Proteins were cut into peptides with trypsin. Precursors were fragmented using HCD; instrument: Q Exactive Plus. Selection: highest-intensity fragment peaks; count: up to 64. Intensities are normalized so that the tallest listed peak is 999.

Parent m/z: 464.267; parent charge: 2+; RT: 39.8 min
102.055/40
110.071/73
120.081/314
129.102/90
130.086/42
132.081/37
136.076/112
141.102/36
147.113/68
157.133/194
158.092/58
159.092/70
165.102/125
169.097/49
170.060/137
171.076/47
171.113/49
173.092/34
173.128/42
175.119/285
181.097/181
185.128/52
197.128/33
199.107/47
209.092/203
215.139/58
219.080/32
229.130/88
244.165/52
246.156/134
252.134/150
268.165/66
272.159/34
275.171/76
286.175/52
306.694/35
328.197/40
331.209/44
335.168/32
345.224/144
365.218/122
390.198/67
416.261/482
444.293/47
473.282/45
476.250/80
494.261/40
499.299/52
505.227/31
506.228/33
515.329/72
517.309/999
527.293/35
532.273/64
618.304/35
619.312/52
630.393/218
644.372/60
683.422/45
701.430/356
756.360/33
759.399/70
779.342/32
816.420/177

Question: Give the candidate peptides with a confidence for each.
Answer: {"EPALTAVAR": "very high, 99%"}

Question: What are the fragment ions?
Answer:
a1: 102.06
int PA-CO: 141.10
int AL-CO: 157.13
y1-NH3: 158.09
int PA: 169.10
int AV: 171.11
int TA: 173.09
y1: 175.12
int AL: 185.13
int LT-H2O: 197.13
a2: 199.11
b2-H2O: 209.09
int LT: 215.14
y2-NH3: 229.13
y2: 246.16
int ALT-H2O: 268.17
int TAV: 272.16
int ALT: 286.18
y6-H2O^2: 306.69
y3-NH3: 328.20
y3: 345.22
y4: 416.26
b5-H2O: 494.26
y5-H2O: 499.30
y5: 517.31
y6: 630.39
y7-H2O: 683.42
y7: 701.43

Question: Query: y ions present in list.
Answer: y1, y2, y3, y4, y5, y6 and y7.

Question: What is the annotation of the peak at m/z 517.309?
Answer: Assignment for m/z 517.309: y5, i.e. the last 5 residues (TAVAR), charge 1+.

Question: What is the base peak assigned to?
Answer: The peak at m/z 517.309 comes from y5, that is, the last 5 residues (TAVAR), charge 1+.

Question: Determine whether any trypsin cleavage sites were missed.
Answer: No missed sites.